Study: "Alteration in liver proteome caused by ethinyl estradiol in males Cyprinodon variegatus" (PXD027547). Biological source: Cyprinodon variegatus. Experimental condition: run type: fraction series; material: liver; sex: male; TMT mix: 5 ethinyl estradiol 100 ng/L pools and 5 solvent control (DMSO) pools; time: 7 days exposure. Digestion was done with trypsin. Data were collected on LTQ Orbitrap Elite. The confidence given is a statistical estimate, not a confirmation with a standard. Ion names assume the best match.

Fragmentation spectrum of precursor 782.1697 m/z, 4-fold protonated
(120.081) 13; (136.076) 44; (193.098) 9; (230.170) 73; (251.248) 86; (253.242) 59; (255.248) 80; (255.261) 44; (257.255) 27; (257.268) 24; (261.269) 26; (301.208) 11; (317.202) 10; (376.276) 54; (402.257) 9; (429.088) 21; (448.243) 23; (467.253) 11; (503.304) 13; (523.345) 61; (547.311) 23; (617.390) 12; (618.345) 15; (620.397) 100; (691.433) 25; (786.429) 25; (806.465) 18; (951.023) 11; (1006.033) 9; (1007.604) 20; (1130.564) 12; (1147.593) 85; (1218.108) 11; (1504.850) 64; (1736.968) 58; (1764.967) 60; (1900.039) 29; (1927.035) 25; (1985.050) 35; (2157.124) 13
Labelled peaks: 120.081 imm(F); 136.076 imm(Y); 230.170 tag ion; 376.276 y1; 467.253 b6(2+); 523.345 y2; 620.397 y3; 691.433 y4; 786.429 b5; 806.465 y5; 1006.033 b13-H2O(2+); 1130.564 b8-NH3; 1147.593 b8; 1218.108 b17(2+); 1504.850 b9; 1736.968 a11; 1764.967 b11; 2157.124 b15
Top candidate: [+229.1629]-RDGVEFVDK[+229.1629]PYYTAGYDAPFK[+229.1629]
Confidence in the match: 99%
Modifications: a TMT 6/10/11-plex tag on the N-terminus, a TMT 6/10/11-plex tag on K9 and a TMT 6/10/11-plex tag on K21; Chemical formula: C138[13C]12H220N29[15N]3O40; Precursor mass error: +0.6 ppm; Share of listed intensity explained: 55%; Protein: Heme binding protein 2 (A0A3Q2G4X8); Position in protein: 155-175; Measured neutral mass: 3124.650 Da